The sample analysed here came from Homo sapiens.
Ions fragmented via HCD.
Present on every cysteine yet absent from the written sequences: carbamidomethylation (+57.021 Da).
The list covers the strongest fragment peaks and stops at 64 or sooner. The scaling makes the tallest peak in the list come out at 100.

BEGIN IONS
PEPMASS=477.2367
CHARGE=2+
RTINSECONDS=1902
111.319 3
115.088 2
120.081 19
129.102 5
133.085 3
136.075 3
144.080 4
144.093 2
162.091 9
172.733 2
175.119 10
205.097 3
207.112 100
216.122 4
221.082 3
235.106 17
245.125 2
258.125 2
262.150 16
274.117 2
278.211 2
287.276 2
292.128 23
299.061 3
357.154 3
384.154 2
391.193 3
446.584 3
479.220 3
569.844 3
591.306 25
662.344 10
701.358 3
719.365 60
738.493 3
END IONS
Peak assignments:
120.08 → imm(F)
175.12 → y1
205.10 → internal-FG
207.11 → a2
235.11 → b2
245.13 → y2-NH3
262.15 → y2
274.12 → b3-H2O
292.13 → b3
391.19 → y3
591.31 → y5
662.34 → y6
701.36 → y7-H2O
719.37 → y7
Proposed sequence: SFGALSESR (prob. 99%)
Precursor error: -2.7 ppm | Matched intensity: 81% | Bond coverage: 6 of 8 | From protein: E3 ubiquitin-protein ligase RNF13 (RNF13, O43567) | Precursor neutral mass: 952.459 Da